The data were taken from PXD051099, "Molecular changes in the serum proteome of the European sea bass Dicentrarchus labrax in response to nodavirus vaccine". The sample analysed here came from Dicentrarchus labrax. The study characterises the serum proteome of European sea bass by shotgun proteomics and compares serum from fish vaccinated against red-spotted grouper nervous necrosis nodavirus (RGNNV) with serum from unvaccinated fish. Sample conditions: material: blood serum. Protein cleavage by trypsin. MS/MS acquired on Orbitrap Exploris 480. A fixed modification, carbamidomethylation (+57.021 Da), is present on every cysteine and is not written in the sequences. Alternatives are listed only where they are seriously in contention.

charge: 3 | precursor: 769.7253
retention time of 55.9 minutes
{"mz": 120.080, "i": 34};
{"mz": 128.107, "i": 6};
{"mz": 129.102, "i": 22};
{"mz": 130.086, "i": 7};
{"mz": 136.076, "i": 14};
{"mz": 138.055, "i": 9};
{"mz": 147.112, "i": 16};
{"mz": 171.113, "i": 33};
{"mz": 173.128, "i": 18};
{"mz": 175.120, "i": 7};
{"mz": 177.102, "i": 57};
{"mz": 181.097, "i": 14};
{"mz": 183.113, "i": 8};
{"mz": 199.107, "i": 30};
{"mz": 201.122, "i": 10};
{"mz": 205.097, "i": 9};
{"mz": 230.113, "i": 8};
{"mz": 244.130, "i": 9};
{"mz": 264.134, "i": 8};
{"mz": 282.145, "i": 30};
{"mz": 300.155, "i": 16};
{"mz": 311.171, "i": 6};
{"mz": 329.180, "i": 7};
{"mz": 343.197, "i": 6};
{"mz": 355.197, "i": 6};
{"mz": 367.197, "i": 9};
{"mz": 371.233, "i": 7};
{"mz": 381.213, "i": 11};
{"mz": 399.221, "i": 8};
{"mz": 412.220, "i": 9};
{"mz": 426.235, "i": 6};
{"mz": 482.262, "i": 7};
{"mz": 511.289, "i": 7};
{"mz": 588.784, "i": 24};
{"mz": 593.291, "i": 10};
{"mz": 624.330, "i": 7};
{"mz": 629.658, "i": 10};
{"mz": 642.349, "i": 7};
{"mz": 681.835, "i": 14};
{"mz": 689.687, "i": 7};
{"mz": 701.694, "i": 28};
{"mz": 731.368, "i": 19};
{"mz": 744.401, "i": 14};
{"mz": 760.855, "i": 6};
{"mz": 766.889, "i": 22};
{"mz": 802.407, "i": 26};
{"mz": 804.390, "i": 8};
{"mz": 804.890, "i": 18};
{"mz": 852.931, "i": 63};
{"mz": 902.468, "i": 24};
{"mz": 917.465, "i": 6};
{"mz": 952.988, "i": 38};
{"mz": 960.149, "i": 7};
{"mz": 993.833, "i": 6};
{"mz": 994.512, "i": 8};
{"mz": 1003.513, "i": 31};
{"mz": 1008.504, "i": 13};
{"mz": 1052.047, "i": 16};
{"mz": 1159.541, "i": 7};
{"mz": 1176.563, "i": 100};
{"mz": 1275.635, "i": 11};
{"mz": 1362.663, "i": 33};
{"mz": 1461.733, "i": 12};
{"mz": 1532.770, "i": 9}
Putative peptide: GFPTTVTAAVSVPSNREPEGYK [0.99]
Modifications: none
Molecular formula: C102H159N27O34
Precursor error: -0.1 ppm
Protein's organism: Dicentrarchus labrax
Neutral mass: 2306.154 Da
Order not shown by the fragments: G1-F2, P13-E17, P18-E19, G20-Y21
Fragment assignments:
F immonium 120.080
y(1)-H2O+ 129.102
y(1)-NH3+ 130.086
Y immonium 136.076
y(1)+ 147.112
internal AV 171.113
internal TV-CO 173.128
a(2)+ 177.102
internal PT-H2O 181.097
internal TV-H2O 183.113
internal PT 199.107
internal TV 201.122
b(2)+ 205.097
internal TAA 244.130
internal PTT-H2O 282.145
internal PTT 300.155
internal AAVS 329.180
internal VTAA 343.197
y(3)+ 367.197
internal PTTV 399.221
y(10)++ 588.784
y(5)+ 593.291
y(12)++ 681.835
y(20)+++ 701.694
y(13)++ 731.368
y(14)++ 766.889
y(15)++ 802.407
y(16)++ 852.931
y(17)++ 902.468
y(18)++ 952.988
y(19)-H2O++ 994.512
y(19)++ 1003.513
y(20)++ 1052.047
y(10)-NH3+ 1159.541
y(10)+ 1176.563
y(11)+ 1275.635
y(12)+ 1362.663
y(13)+ 1461.733
y(14)+ 1532.770